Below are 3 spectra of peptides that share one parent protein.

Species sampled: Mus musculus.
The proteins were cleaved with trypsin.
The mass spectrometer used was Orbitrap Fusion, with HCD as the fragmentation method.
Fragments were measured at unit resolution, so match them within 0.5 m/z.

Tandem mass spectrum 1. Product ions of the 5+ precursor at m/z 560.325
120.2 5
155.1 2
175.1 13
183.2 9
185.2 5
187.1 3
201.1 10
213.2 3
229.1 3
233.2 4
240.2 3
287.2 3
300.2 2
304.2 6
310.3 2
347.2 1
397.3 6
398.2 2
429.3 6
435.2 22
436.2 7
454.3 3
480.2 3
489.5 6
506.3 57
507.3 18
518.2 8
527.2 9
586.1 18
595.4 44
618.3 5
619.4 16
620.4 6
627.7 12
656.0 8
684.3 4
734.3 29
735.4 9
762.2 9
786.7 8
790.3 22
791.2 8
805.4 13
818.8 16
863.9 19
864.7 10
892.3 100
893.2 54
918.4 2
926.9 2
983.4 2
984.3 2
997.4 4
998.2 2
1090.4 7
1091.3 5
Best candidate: VLLREAGFKRPVVLFGPIADIAMER [very high]
Identified fragments:
120.2: imm. F
175.1: y1
185.2: a2
213.2: b2
287.2: y2-NH3
304.2: y2
310.3: y5 2+
435.2: y3
436.2: y3 isotope
454.3: a4
506.3: y4
507.3: y4 isotope
527.2: b14 3+
586.1: b10 2+
595.4: y16 3+ or b16 3+
619.4: y5
620.4: y5 isotope
627.7: b17 3+
734.3: y6
735.4: y6 isotope
790.3: b14 2+
805.4: y7
863.9: b15 2+
892.3: b16 2+
918.4: y8
997.4: b18 2+
1090.4: b20 2+

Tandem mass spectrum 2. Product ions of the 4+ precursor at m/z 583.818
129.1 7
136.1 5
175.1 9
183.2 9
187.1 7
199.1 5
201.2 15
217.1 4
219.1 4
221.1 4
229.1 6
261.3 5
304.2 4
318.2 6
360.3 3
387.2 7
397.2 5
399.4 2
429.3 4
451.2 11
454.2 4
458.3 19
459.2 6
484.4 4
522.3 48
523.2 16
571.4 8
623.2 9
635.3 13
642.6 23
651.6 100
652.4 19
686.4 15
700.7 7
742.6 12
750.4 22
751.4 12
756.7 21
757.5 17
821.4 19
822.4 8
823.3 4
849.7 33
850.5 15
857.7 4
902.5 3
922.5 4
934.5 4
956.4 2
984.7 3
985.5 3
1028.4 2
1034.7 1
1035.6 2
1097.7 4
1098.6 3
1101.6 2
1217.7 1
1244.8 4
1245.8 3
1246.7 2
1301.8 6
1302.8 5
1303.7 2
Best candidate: EAGFKRPVVLFGPIADIAM(ox)ER [very high]
Identified fragments:
175.1: y1
183.2: b2-H2O
201.2: b2
304.2: y2
318.2: y5 2+
387.2: b4-H2O
451.2: y3
522.3: y4
523.2: y4 isotope
623.2: b11 2+
635.3: y5
642.6: b12-H2O 2+
651.6: b12 2+
750.4: y6
751.4: y6 isotope
756.7: b14 2+
821.4: y7
849.7: b16 2+
934.5: y8
984.7: b9
1097.7: b10
1098.6: b10 isotope
1244.8: b11
1245.8: b11 isotope
1301.8: b12
1302.8: b12 isotope

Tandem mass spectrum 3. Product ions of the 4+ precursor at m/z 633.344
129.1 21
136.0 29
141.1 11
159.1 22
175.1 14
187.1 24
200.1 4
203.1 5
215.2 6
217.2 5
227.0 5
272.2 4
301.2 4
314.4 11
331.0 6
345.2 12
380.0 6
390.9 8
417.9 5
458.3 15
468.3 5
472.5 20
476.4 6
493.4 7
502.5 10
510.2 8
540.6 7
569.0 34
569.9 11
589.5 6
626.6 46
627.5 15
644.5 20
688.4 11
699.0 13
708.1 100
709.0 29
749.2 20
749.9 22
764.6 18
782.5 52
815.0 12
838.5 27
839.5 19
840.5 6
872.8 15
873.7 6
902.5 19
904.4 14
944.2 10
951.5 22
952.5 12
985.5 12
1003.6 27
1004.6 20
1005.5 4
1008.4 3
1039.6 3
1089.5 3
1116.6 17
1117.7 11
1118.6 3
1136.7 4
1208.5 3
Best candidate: GEVFRVVDTLYDGKLGHWLAVR [very high]
Identified fragments:
136.0: imm. Y
175.1: y1
187.1: b2
345.2: y3
458.3: y4
472.5: y12 3+
476.4: y8 2+
502.5: b9 2+
569.0: y10 2+
626.6: y11 2+
644.5: y5
688.4: b6
699.0: y12-H2O 2+
708.1: y12 2+
749.2: y19 3+
764.6: y13 2+
782.5: y20 3+
815.0: y14 2+
838.5: y7
839.5: y7 isotope
872.8: y15 2+
902.5: b8
944.2: b17 2+
951.5: y8
952.5: y8 isotope
985.5: b9-H2O
1003.6: b9
1004.6: b9 isotope
1116.6: b10
1117.7: b10 isotope
1136.7: y10

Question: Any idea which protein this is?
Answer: Tight junction protein 2 (Tjp2, Q9Z0U1).

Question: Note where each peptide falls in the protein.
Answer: GEVFRVVDTLYDGKLGHWLAVR (608-629), VLLREAGFKRPVVLFGPIADIAMER (704-728), EAGFKRPVVLFGPIADIAMER (708-728).

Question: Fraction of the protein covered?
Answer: 47/1167 residues (4%).